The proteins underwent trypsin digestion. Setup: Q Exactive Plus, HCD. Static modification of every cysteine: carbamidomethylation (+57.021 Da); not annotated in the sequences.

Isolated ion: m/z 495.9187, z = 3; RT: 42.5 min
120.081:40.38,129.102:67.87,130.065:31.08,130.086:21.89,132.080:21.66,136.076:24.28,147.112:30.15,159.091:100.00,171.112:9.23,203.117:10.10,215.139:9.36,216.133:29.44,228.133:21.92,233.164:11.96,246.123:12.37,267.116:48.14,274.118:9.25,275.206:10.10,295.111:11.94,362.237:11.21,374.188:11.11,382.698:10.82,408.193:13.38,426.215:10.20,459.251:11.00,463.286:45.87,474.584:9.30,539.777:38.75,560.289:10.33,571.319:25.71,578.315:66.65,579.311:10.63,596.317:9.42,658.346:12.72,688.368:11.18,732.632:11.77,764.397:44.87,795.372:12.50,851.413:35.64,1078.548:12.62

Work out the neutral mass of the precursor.
Subtract 1.00728 from the m/z and multiply the result by 3: 1484.734 Da.

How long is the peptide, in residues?
13 residues long.

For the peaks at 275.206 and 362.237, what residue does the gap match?
A residue mass of 87.032, that of serine (S), matches the observed gap of 87.031.

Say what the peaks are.
- y(1)+, 147.112
- y(2)+, 275.206
- y(3)+, 362.237
- y(4)+, 463.286
- y(5)+, 578.315
- y(6)+, 764.397
- y(6)++, 382.698
- y(7)+, 851.413
- y(7)++, 426.215
- y(10)+, 1078.548
- y(10)++, 539.777
- y(11)++, 596.317
- b(2)+, 295.111
- b(3)+, 408.193
- y(1)-H2O+, 129.102
- y(1)-NH3+, 130.086
- y(6)-NH3++, 374.188
- b(6)-CH4SO+, 571.319
- a(2)+, 267.116
- p-CH4SO+++, 474.584
- internal-IG, 171.112
- internal-SK, 216.133
- internal-IGG, 228.133
- internal-SW-CO, 246.123
- internal-SW, 274.118
- F immonium, 120.081
- W immonium, 159.091

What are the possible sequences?
M[Oxidation]FIGGLSWDTSKK
Certainty: very strong, 99%
Other possibilities: nothing close

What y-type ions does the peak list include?
y1, y2, y3, y4, y5, y6, y7, y10 and y11.

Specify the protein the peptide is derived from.
Heterogeneous nuclear ribonucleoprotein D-like (HNRNPDL, O14979), residues 150 to 162.